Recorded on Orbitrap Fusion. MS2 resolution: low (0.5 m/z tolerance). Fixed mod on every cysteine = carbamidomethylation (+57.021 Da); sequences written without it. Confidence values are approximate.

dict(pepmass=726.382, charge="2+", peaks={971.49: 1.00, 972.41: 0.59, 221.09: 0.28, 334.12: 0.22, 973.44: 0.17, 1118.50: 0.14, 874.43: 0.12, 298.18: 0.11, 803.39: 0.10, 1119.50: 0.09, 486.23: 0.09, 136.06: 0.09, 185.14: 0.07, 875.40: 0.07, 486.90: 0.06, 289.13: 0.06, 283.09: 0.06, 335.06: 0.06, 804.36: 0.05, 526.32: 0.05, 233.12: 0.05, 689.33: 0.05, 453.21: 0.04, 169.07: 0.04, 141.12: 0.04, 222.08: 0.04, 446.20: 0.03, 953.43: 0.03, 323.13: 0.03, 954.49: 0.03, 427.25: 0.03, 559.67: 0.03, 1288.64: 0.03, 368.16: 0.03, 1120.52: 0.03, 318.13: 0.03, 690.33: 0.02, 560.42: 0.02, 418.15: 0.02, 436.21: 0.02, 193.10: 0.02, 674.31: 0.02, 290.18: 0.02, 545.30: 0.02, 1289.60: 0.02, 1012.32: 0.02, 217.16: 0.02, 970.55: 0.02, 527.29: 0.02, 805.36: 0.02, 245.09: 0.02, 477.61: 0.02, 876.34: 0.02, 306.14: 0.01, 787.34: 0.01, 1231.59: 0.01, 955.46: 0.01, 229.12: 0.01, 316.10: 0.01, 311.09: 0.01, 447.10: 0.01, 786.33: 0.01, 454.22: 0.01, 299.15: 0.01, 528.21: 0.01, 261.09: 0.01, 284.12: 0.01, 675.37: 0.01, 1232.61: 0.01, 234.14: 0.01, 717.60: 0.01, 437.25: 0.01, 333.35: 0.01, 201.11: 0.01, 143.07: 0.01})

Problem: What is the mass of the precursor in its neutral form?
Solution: The neutral mass is 1450.749 Da, from (m/z − 1.00728) × 2.

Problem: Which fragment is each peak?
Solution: y1 +R[Label:13C(6)15N(4)] 185.14, y2 +L 298.18, y3 +E 427.25, y4 +V 526.32, y5 +Y 689.33, y6 +N 803.39, y7 +A 874.43, y8 +P 971.49, y8^2 486.23, y9 +F 1118.50, y9^2 559.67, y11 +GL 1288.64, b2 +YG 221.09, b3 +L 334.12, y8-H2O 953.43, a2 193.10, a4 453.21, y4 iso1 527.29, y5 iso1 690.33, y6 iso1 804.36, y7 iso1 875.40, y8 iso1 972.41, y9 iso1 1119.50, y11 iso1 1289.60

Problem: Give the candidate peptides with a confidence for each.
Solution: YGLFPANYVELR[Label:13C(6)15N(4)]
How sure: near certain, 99%

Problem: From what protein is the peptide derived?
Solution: Src substrate cortactin (CTTN, Q14247), residues 538 to 549.

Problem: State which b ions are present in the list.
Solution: b2 and b3.

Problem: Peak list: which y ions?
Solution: y1, y2, y3, y4, y5, y6, y7, y8, y9 and y11.